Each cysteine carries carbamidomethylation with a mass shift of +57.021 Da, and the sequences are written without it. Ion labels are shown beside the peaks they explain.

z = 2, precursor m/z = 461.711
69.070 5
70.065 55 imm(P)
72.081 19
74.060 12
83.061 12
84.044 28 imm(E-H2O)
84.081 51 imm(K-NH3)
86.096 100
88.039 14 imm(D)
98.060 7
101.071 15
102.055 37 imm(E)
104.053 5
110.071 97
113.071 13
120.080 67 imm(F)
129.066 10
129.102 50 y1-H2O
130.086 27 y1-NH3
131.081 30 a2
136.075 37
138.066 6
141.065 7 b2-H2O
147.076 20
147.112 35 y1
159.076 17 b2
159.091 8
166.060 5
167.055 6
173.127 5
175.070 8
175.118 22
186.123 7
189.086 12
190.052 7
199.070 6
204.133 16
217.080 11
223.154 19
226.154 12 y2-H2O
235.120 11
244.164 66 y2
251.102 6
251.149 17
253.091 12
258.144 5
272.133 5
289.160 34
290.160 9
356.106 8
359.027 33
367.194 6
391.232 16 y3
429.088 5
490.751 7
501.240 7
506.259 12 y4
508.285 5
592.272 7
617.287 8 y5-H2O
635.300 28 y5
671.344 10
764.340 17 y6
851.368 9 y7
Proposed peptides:
  ASEEDFPK (99%)
Monoisotopic mass: 921.4080 Da | Matched intensity: 46% | Backbone bonds with an ion: 7 of 7 | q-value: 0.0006 | Source protein: ELMO1 (MEDL_18396, A0A8S3R6S7) | Protein positions: 450-457

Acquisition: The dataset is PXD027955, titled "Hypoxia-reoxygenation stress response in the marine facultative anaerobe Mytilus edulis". The biological source of the sample is Mytilus edulis. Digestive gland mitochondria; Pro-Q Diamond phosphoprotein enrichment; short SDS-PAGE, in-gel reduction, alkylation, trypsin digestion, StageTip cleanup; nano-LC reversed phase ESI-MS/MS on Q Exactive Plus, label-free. Recorded for this sample: material: digestive gland mitochondria; extract: phosphoprotein enrichment; treatment: hypoxia-reoxygenation (10 min anoxia, 15 min reoxygenation). Protease for the digest: trypsin.